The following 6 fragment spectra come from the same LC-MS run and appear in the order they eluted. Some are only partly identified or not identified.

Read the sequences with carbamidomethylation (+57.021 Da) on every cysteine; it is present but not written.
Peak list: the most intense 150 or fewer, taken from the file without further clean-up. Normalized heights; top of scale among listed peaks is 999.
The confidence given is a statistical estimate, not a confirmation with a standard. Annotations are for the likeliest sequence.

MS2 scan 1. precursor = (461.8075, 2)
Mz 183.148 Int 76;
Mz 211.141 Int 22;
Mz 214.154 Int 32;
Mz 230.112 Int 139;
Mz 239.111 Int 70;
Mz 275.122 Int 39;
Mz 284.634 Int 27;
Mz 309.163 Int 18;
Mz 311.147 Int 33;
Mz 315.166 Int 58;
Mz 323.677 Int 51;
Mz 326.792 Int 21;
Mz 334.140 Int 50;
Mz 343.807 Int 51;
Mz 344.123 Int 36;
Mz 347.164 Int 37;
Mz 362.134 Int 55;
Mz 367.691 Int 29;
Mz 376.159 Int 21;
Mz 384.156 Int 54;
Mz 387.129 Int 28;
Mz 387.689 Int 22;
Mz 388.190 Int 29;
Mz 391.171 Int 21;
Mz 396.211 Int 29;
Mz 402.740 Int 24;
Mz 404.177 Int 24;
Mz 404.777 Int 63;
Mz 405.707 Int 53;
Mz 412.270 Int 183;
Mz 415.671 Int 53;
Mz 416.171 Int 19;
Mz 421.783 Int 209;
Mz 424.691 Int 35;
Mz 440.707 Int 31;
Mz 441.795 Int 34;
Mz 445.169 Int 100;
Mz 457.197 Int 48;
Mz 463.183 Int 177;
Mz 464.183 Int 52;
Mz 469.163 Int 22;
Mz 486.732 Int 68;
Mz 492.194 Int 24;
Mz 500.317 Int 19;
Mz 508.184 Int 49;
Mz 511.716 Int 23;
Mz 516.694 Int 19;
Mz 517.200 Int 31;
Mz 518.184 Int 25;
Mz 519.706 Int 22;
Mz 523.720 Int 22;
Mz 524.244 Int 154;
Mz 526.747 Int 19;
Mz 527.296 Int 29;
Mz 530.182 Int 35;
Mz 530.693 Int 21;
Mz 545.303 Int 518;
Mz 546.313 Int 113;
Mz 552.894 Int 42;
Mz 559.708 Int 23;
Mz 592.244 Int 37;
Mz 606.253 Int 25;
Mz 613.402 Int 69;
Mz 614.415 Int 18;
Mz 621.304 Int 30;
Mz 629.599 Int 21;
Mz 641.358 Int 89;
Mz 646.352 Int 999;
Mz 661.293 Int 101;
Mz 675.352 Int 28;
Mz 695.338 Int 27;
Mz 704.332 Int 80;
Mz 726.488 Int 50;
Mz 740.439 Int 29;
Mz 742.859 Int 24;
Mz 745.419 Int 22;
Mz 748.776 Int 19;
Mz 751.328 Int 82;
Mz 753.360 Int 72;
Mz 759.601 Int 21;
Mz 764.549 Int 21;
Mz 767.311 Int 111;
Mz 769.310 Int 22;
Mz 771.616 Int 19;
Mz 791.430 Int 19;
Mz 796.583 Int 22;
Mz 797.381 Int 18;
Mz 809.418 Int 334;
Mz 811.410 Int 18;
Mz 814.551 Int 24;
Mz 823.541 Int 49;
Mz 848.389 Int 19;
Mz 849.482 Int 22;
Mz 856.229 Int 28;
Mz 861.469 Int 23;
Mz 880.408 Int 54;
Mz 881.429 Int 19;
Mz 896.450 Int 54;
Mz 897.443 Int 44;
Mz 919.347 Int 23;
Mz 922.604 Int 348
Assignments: 500.32 y4; 613.40 y5 +L; 726.49 y6 +I; 823.54 y7 +P; 412.27 y7²⁺; 922.60 p
First choice: VPILQKPK
Chance of being right: 90%

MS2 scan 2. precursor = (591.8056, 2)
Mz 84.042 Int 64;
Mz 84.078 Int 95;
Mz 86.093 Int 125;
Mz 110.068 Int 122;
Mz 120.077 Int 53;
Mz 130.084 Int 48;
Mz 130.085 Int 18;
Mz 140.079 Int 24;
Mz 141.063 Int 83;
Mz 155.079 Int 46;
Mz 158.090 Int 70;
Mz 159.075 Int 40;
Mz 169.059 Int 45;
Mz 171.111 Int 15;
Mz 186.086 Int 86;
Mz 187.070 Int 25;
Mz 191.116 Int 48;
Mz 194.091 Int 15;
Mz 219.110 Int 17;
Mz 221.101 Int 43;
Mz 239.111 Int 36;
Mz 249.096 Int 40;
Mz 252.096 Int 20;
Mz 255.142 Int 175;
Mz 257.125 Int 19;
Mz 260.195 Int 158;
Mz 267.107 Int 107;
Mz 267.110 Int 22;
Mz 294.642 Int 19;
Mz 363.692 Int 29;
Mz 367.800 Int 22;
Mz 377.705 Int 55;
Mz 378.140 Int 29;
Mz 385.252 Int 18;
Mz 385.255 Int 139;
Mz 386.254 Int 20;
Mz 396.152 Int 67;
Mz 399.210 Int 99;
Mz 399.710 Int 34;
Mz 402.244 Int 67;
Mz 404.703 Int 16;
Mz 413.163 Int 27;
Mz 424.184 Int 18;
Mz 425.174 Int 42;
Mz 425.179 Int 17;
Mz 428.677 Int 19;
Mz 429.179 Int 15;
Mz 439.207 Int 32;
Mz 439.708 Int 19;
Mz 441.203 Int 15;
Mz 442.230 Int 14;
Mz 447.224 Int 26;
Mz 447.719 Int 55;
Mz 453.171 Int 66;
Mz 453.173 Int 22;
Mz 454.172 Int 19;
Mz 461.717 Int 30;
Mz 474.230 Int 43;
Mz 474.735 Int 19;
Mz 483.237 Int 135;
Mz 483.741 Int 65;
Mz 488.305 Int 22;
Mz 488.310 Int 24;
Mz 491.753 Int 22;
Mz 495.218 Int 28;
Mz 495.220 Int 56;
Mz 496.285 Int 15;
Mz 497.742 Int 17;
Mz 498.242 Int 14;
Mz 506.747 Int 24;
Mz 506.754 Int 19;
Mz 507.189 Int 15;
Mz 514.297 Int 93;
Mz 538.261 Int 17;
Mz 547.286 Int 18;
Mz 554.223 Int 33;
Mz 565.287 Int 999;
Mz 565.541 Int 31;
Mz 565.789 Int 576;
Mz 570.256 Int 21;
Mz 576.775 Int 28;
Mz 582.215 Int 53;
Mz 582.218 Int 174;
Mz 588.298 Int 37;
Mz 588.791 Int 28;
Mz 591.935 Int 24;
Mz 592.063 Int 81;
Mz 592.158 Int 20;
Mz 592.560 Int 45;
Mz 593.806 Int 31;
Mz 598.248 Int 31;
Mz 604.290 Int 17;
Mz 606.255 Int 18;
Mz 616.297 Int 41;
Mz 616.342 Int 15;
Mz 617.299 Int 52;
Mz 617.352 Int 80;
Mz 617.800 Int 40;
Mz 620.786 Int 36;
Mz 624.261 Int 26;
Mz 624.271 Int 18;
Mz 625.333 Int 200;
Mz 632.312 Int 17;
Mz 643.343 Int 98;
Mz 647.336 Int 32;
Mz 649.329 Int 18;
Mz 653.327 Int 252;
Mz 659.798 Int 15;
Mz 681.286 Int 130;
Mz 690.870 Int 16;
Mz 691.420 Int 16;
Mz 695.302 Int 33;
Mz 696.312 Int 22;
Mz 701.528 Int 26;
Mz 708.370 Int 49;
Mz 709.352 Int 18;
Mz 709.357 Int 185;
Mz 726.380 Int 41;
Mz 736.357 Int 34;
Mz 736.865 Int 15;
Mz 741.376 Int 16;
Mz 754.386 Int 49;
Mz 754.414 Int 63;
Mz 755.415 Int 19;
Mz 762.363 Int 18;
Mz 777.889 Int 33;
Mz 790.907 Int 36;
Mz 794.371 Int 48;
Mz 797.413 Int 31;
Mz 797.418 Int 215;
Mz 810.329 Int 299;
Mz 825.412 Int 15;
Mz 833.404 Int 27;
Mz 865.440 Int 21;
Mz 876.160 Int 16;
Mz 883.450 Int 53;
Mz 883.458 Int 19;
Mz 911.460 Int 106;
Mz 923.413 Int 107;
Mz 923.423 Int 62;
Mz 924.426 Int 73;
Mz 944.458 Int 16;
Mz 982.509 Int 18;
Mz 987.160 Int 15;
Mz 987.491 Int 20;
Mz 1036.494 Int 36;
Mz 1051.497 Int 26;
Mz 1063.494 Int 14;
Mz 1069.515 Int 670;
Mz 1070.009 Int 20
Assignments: 260.20 y2 +IK; 488.31 y4 +VE; 617.35 y5 +E; 754.41 y6 +H; 377.71 y6²⁺; 883.45 y7 +E; 442.23 y7²⁺; 506.75 y8²⁺ +E; 1069.52 y9 +G; 171.11 b2 +IG; 695.30 b6; 794.37 b7 +V; 923.41 b8 +E; 1036.49 b9 +I; 130.08 y1-NH3; 865.44 y7-H2O; 497.74 y8-H2O²⁺; 1051.50 y9-H2O; 378.14 int. EEH-H2O; 396.15 int. EEH; 453.17 int. GEEH; 495.22 int. EHEV; 110.07 Imm-H; 498.24 y8-H2O²⁺ iso1; 696.31 b6 iso1; 755.42 y6 iso1
First choice: IGEEHEVEIK
Chance of being right: 99%

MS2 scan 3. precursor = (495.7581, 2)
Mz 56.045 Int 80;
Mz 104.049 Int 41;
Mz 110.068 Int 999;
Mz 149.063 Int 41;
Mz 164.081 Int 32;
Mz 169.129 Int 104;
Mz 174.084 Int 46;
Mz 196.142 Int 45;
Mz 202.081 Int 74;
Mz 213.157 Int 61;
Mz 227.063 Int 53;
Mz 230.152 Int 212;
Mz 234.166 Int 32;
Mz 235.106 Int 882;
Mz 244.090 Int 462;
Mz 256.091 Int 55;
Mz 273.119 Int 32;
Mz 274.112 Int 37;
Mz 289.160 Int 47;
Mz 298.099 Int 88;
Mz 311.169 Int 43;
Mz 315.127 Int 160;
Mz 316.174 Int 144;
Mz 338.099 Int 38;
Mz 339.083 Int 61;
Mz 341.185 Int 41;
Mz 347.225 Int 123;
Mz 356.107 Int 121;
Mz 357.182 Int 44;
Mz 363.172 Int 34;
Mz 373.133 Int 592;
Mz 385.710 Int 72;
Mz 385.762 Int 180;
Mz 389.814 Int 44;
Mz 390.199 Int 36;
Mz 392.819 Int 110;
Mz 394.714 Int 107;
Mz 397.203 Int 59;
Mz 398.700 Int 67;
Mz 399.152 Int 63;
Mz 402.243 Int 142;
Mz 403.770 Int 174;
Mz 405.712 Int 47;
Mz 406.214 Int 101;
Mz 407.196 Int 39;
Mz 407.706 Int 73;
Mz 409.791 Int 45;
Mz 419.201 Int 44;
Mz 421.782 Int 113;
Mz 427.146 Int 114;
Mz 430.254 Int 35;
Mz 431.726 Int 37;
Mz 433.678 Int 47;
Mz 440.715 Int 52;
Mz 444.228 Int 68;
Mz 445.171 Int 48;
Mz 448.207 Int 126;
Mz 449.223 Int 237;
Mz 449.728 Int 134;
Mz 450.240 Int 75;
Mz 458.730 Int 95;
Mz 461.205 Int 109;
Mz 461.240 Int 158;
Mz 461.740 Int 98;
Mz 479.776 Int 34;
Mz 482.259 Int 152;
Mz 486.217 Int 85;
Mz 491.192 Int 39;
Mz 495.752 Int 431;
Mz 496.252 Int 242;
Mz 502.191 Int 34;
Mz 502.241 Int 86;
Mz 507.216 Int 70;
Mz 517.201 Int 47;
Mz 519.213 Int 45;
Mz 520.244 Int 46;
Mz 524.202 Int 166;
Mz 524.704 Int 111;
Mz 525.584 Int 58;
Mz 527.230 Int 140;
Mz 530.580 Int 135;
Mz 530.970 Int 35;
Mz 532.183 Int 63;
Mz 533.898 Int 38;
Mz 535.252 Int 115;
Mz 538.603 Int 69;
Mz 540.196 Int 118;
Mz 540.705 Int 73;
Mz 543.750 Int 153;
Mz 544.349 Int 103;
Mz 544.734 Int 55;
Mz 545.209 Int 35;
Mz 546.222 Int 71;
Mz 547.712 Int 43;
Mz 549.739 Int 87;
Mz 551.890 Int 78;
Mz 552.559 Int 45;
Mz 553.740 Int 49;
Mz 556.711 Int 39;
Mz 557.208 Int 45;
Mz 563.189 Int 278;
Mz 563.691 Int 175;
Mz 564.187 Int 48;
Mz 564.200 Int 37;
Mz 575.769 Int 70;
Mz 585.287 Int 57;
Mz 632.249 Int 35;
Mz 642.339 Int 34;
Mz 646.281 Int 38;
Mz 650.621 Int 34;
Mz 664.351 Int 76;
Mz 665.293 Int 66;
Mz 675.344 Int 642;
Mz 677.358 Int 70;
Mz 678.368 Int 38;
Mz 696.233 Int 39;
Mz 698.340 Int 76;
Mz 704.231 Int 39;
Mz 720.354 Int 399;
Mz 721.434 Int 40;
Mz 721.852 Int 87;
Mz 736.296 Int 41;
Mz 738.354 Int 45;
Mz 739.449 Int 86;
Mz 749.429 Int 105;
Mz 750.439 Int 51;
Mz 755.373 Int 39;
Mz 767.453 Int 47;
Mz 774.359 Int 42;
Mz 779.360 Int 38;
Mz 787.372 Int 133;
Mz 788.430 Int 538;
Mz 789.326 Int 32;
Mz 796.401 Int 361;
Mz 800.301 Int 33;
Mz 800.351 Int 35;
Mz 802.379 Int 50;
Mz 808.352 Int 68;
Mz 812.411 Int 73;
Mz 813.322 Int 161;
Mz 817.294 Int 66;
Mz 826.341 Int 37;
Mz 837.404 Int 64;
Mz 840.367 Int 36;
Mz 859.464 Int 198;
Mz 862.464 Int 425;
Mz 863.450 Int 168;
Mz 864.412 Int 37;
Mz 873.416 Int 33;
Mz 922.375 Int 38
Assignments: 289.16 y3 +GGR; 402.24 y4 +L; 675.34 y7 +GTD; 788.43 y8 +L; 394.71 y8²⁺; 859.46 y9 +A; 316.17 b3 +MAL; 385.71 y8-H2O²⁺
First choice: MALGTDLGGR
Chance of being right: 90%

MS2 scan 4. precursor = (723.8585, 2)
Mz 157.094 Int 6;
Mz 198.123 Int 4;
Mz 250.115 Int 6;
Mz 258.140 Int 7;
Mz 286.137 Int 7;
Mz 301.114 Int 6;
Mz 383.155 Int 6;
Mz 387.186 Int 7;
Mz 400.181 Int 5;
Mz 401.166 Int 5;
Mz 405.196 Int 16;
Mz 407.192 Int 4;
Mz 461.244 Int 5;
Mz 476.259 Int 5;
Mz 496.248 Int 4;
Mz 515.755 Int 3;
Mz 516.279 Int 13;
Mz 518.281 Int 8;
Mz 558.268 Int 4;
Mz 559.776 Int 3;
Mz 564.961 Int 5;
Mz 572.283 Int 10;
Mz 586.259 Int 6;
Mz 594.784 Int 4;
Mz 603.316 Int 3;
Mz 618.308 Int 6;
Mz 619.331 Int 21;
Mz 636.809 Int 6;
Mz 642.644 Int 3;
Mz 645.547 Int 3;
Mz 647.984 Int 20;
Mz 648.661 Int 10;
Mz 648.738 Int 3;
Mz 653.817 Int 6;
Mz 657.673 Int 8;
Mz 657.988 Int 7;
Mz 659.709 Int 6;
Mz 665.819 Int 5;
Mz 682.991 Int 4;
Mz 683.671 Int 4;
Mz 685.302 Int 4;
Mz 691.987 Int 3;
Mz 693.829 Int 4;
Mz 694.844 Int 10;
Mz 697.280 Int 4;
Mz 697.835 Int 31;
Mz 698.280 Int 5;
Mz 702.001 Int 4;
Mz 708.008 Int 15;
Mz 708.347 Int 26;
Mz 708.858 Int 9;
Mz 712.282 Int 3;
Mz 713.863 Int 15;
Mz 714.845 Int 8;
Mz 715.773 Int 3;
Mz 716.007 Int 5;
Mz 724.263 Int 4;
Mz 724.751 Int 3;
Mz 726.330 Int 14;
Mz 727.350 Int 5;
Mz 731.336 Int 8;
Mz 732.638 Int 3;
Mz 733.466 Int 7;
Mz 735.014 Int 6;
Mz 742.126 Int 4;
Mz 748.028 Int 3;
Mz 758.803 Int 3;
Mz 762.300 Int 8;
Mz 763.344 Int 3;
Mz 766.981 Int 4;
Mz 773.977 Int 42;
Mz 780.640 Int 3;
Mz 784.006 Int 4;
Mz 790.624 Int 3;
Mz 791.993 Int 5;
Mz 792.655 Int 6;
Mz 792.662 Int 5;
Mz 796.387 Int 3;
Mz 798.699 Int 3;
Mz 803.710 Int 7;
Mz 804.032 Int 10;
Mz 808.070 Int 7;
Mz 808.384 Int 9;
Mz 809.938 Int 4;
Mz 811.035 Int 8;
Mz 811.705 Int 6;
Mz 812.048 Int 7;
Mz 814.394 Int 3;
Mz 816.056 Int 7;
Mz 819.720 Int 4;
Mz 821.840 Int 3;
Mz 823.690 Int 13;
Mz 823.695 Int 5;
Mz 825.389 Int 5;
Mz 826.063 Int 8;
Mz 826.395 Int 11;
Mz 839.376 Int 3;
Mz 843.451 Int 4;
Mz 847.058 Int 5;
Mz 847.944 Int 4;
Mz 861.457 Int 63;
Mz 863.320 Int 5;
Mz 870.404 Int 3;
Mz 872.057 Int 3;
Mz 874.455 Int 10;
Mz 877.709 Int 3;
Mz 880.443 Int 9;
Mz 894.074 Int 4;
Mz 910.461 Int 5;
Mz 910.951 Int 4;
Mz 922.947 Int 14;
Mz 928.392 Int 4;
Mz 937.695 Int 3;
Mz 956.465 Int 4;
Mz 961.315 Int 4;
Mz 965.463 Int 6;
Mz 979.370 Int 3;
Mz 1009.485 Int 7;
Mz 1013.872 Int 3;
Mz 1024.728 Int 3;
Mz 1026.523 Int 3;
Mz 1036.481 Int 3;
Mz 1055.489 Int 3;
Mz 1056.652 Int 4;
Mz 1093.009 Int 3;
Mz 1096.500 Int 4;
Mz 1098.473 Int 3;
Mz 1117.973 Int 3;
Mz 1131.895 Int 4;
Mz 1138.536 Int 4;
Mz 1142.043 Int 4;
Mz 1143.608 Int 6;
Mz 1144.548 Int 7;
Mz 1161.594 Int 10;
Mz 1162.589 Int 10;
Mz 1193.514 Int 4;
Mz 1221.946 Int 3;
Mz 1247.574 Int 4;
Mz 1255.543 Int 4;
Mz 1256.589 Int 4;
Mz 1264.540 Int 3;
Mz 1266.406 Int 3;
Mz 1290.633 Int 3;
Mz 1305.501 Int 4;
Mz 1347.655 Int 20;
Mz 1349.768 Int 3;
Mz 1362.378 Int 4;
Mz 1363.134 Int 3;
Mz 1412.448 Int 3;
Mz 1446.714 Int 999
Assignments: 405.20 y3 +EEK; 518.28 y4 +I; 619.33 y5 +T; 861.46 y7 +EL; 1161.59 y9 +NW; 1290.63 y10 +E; 1347.66 y11 +G; 157.09 b2 +VG; 286.14 b3 +E; 400.18 b4 +N; 586.26 b5 +W; 387.19 y3-H2O; 843.45 y7-H2O; 515.76 y8-NH3²⁺; 1144.55 y9-NH3; 572.28 y9-H2O²⁺; 636.81 y10-H2O²⁺; 665.82 y11-NH3²⁺; 383.16 b4-NH3; 698.28 b6-NH3; 258.14 a3; 558.27 a5; 714.85 p-H2O²⁺; 1446.71 p; 1162.59 y9 iso1
First choice: VGENWELTIEEK
Chance of being right: 90%

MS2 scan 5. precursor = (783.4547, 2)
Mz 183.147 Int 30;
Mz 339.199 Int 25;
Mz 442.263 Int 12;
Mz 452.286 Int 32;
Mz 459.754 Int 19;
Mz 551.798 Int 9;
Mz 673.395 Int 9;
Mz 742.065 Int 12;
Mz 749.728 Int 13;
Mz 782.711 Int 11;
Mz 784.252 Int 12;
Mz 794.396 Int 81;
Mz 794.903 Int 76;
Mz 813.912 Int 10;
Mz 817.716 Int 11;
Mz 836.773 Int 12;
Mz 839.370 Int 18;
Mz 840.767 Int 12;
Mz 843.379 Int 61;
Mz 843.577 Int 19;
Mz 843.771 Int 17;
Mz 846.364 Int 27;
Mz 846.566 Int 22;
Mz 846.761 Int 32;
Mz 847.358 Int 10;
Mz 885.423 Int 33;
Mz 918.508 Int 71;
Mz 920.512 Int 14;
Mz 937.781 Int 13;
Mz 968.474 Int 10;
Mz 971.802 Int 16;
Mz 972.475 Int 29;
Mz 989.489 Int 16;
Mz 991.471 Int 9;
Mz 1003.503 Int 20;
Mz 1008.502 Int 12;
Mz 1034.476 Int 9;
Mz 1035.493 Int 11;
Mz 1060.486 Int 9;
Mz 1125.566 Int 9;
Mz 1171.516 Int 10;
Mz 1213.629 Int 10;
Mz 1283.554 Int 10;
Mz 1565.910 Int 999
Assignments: 918.51 y8; 459.75 y8²⁺; 339.20 b4; 452.29 b5 +I; 1565.91 p
First choice: GAIPIPVPFNSVVQK
Chance of being right: 60%

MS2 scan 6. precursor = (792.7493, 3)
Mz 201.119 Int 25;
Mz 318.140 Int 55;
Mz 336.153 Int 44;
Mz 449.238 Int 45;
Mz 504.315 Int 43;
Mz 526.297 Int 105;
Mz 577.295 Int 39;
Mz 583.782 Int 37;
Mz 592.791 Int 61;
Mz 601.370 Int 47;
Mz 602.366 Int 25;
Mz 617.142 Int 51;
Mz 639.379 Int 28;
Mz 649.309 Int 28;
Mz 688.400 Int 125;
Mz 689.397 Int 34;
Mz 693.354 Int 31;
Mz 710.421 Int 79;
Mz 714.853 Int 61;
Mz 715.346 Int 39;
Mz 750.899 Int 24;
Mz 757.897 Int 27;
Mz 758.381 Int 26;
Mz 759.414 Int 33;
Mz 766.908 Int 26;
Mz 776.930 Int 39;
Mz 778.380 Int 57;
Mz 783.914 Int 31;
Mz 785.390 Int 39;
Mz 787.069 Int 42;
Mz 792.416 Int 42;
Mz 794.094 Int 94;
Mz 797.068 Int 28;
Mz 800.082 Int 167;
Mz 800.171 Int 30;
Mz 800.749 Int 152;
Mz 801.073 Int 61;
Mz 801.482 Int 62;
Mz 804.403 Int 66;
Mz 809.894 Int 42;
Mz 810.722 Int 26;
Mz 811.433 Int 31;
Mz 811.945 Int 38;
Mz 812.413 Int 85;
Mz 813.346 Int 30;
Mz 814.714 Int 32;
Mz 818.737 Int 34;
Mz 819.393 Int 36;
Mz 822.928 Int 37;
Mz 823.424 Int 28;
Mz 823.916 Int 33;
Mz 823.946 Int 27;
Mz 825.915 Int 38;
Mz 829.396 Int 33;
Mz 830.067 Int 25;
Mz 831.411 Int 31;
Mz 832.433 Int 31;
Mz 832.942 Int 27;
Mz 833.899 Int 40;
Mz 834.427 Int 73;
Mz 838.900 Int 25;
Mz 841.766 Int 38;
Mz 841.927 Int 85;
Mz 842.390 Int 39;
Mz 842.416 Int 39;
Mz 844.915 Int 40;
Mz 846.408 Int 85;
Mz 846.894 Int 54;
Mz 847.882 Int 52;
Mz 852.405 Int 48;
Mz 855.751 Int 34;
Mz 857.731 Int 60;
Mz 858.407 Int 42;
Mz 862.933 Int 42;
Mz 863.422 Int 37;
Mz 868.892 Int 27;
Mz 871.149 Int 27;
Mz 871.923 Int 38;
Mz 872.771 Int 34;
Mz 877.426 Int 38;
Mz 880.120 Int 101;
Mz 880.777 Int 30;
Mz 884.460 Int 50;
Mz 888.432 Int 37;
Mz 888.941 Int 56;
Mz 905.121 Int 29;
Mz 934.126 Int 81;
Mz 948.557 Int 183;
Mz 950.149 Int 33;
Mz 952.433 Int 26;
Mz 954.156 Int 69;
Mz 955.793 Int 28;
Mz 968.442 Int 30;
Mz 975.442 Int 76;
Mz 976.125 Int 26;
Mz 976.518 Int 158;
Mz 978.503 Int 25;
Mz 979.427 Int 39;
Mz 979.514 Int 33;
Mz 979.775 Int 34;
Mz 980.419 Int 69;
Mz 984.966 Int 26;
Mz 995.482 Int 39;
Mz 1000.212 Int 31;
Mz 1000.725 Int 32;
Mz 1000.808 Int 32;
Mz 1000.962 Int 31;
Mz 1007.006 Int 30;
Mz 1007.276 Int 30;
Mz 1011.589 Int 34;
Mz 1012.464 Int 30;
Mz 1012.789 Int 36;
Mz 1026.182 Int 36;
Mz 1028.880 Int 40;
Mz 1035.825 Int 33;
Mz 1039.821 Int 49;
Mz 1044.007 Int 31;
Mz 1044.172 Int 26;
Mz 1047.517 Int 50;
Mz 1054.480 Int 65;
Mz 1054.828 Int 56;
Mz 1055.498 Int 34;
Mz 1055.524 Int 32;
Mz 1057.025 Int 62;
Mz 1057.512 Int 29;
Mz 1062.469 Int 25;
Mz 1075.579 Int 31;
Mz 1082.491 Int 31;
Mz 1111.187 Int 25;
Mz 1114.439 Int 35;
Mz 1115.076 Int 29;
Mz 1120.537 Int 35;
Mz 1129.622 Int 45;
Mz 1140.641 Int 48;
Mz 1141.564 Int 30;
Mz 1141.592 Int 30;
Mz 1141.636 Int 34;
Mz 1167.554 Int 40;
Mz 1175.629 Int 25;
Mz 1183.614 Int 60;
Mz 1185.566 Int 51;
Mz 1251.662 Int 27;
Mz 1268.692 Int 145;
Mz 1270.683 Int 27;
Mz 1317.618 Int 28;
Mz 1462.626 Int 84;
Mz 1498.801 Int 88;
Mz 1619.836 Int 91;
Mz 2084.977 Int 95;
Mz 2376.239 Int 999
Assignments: 601.37 y6; 688.40 y7 +S; 801.48 y8 +L; 948.56 y9 +F; 592.79 b12²⁺; 714.85 b14²⁺ +MI; 844.92 b16²⁺ +FL; 888.43 b17²⁺ +S; 1167.55 b12-NH3; 583.78 b12-H2O²⁺; 649.31 b13-H2O²⁺; 1057.03 b21-H2O²⁺; 1057.51 b21-NH3²⁺; 787.07 p-NH3³⁺; 2376.24 p; 689.40 y7 iso1; 888.94 b17²⁺ iso1
First choice: AGPYSHSVIANSMIFLSGQLGVK
Chance of being right: 60%

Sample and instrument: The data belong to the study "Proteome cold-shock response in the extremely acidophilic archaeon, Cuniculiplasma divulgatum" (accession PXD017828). This sample is of Cuniculiplasma divulgatum origin. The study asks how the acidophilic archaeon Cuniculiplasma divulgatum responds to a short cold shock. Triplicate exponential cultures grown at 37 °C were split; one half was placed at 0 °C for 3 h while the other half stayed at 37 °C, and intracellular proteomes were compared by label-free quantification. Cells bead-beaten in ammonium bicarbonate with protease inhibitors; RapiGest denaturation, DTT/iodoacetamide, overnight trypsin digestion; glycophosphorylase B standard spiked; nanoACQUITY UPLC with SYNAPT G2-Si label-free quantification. Sample conditions: strain: S5 (JCM 30642T); material: cells; medium: modified DSMZ medium 88. The peptides come from proteins digested with trypsin.